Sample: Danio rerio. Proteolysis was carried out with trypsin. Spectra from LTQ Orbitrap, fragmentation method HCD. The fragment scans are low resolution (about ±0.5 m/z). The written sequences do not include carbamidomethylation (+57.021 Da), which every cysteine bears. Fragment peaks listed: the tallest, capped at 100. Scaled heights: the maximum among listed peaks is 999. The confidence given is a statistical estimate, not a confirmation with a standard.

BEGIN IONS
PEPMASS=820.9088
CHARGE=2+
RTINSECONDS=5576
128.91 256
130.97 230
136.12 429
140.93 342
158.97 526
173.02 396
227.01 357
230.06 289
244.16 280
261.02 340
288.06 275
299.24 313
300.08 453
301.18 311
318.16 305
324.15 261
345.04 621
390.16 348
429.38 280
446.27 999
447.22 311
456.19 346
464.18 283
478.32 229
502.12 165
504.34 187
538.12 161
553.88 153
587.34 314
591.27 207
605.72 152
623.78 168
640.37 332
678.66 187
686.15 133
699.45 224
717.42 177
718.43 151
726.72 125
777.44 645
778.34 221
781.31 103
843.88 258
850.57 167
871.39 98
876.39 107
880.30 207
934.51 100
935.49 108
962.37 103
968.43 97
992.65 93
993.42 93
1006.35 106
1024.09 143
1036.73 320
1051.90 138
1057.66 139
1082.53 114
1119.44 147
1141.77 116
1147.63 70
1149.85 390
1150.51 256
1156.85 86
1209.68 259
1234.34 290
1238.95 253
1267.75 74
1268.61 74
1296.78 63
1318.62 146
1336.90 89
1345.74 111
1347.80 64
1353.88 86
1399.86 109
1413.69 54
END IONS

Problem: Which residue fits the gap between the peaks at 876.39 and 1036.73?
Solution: Measured gap 160.34 versus residue mass 160.03: a match to cysteine (C) with carbamidomethylation.

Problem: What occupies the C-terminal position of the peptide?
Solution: Lysine, K.

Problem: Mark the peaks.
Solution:
- a2, 130.97
- b2, 158.97
- b3, 288.06
- b4, 345.04
- y4, 446.27
- y4 13C, 447.22
- a5, 464.18
- b6-18, 587.34
- y7, 777.44
- y7 13C, 778.34
- y8, 876.39
- b9-18, 993.42
- y9, 1036.73
- b10, 1082.53
- y10, 1149.85
- y11, 1296.78
- y12, 1353.88

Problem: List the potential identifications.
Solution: TGEGFLCVFAINNAK [98%]

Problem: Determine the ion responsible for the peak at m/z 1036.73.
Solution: That peak, m/z 1036.73, is y9: the last 9 residues (CVFAINNAK), charge 1+.

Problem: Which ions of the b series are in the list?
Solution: b2, b3, b4 and b10.

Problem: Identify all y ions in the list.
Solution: y4, y7, y8, y9, y10, y11 and y12.

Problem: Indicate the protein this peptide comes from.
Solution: GTPase KRas isoform X1 (zgc:55558, A0AC58IHA8), residues 74 to 88.